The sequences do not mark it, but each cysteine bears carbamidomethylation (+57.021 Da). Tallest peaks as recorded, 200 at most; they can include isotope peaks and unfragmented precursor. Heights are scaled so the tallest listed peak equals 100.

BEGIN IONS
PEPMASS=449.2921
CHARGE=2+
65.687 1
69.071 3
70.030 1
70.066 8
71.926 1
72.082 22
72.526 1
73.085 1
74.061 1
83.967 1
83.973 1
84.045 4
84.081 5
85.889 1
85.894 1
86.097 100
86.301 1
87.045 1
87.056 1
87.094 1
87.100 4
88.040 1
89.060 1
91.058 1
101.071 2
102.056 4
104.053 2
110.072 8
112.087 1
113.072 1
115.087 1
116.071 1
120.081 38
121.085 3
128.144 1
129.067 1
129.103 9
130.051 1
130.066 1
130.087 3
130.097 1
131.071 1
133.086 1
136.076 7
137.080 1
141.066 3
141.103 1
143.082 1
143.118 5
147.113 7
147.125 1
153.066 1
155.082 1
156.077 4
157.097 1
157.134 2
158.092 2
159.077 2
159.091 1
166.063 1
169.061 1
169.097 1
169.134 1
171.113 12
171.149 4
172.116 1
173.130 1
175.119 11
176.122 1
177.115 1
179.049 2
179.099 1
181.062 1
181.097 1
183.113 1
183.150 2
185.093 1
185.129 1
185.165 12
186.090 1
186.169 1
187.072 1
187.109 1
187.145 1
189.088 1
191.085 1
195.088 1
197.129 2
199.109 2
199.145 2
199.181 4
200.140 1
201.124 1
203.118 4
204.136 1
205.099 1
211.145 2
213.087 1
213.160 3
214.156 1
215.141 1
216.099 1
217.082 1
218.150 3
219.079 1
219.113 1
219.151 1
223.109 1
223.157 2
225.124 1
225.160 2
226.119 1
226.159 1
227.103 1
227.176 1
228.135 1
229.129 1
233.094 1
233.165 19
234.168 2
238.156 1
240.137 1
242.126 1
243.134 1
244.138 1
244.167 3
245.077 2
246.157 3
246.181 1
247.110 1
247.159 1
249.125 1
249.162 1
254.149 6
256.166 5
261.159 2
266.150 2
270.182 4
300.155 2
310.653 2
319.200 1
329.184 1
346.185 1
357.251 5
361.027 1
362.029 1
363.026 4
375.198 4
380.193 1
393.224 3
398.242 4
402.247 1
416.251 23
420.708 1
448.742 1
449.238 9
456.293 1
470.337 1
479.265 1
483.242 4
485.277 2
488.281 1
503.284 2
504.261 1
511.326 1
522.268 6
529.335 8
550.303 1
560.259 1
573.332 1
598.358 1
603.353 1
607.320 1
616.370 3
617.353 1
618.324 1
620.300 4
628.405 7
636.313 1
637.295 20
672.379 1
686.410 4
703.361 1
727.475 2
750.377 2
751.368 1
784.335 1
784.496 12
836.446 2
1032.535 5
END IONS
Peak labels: 70.07 imm(P); 72.08 imm(V); 73.09 imm(V) isotope; 74.06 imm(T); 84.08 imm(K-NH3); 86.10 imm(L/I); 129.10 y1-H2O; 130.09 y1-NH3; 143.12 a2; 147.11 y1; 157.10 int(GV); 171.11 b2; 171.15 int(VV-CO); 172.12 b2 isotope; 181.10 int(PT-H2O); 183.15 int(LP-CO); 185.17 int(VL-CO); 186.17 int(VL-CO) isotope; 199.11 int(PT); 199.15 int(VV); 200.14 y2-H2O; 201.12 y2-NH3; 211.15 int(LP); 213.16 int(VL); 218.15 y2; 256.17 y5-H2O 2+; 270.18 b3; 319.20 y3; 398.24 y4-H2O; 416.25 y4; 511.33 y5-H2O; 529.34 y5; 628.41 y6; 727.48 y7; 784.50 y8
What it could be:
1. IGVVLPTAK (high)
PTMs: none; Molecular formula: C42H76N10O11; Precursor mass error: +0.2 ppm; Bond coverage: 8 of 8; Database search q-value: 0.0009; Source protein: Phosphoribosylformylglycinamidine synthase (SMACR_03769, A0A8S8ZIR4); Position in protein: 1003-1011; Protein's organism: Sordaria macrospora; Neutral mass: 896.570 Da

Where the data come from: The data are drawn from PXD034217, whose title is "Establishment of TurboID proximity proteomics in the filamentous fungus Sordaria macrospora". This one is from Sordaria macrospora. The sample: material: mycelium; medium: Sordaria Westergaard's medium with 50 nM biotin and 40 mg/L arginine; time: 4 days growth; treatment: biotin boost 10 µM, 30 min; extract: biotin affinity purification (Strep-Tactin). The protein sample was treated with trypsin for digestion. Mass spectrometer: Q Exactive HF. Fragment m/z values are singly charged equivalents where a charge could be assigned, and as recorded otherwise.